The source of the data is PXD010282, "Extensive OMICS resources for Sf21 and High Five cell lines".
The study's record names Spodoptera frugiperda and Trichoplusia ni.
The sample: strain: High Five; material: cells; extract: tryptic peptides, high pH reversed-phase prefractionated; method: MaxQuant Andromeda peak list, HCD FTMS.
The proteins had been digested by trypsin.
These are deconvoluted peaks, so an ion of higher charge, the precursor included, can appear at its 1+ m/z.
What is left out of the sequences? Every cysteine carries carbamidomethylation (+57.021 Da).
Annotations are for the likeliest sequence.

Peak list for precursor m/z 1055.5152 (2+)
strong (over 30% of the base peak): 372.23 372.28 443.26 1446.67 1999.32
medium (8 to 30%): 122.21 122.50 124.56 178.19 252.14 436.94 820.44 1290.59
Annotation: 443.26 y5, 372.23 y4, 1290.59 y14, 820.44 b8
Rank 1: AVEVQHGVAAMSLDSGDAGPAK - about even